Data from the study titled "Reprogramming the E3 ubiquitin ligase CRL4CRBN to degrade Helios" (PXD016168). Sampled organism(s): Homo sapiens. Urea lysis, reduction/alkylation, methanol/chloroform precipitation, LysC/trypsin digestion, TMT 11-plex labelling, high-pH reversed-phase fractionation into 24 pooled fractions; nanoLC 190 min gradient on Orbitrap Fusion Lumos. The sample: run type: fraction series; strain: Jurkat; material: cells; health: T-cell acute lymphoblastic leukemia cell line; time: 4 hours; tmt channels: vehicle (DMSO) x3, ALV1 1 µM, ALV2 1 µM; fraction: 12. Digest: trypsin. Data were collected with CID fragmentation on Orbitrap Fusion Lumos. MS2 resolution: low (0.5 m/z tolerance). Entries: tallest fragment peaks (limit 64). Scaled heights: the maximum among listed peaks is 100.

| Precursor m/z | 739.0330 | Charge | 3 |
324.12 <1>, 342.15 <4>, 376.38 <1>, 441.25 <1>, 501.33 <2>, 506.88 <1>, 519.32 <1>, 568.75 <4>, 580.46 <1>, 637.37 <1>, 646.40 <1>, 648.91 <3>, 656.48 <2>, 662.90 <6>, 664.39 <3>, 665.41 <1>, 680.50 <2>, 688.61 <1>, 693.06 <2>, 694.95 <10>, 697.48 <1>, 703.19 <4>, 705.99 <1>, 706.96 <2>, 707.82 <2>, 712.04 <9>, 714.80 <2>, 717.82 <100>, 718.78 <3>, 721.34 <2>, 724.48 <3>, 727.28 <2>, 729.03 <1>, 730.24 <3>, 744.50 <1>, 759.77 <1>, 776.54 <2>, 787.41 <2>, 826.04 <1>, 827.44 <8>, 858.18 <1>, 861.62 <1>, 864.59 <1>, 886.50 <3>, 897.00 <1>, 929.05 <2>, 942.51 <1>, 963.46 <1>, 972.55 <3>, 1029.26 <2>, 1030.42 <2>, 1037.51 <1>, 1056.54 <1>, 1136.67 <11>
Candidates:
  (tmt)-RLPTPSMM(ox)NDYYAASPR (prob. 80%)
  (tmt)-RLPTPSM(ox)MNDYYAASPR (prob. 20%)
Same sequence; the site is what is uncertain.
Protein match: Zinc finger protein 638 (ZNF638, Q14966) | Position in protein: 406-422 | Species: Homo sapiens | Observed mass: 2214.077 Da
What each peak is for the first candidate:
| m/z | ion |
|---|---|
| 342.15 | y3-NH3 |
| 664.39 | y6 |
| 665.41 | y6 isotope |
| 694.95 | b10++ |
| 827.44 | y7 |
| 972.55 | b15++ |